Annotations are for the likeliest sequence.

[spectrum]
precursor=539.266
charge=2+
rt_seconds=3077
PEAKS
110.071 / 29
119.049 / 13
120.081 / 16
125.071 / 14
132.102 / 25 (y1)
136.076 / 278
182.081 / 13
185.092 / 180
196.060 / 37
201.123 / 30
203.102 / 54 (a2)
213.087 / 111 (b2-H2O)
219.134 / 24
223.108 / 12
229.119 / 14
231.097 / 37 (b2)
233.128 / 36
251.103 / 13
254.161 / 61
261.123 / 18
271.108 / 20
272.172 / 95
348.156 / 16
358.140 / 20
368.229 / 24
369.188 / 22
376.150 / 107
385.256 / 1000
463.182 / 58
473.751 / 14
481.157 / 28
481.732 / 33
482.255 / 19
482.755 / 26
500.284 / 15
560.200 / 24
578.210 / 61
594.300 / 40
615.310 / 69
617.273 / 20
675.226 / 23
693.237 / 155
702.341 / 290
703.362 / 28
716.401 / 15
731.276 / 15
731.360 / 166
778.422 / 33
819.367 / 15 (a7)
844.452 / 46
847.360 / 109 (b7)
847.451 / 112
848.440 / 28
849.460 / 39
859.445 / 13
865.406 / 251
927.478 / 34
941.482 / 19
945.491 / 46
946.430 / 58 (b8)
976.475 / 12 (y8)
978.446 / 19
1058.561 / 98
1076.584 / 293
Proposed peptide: TEMERAEVL
Est. probability: 90%
PTMs: none
Theoretical neutral mass: 1076.5172 Da
Intensity explained: 9%
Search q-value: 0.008
Species: Homo sapiens
Precursor neutral mass: 1076.517 Da
Further peaks fit a co-eluting peptide: DPYSDDPRL (2+, m/z 539.25): b3 376.150, y3 385.256, b4 463.182, y4 500.284, b5 578.210, y5 615.310, b6 693.237, y6 702.341, y7 865.406

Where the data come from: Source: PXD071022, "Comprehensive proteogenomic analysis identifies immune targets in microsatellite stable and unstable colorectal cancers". The analysed material came from Homo sapiens. Experimental condition: material: primary tumor tissue (large intestine); clinical group: colorectal adenocarcinoma; extract: HLA class I peptides (W6/32 immunoprecipitation). No protease step here; the peptides were measured undigested. The peptides were measured on Orbitrap Ascend.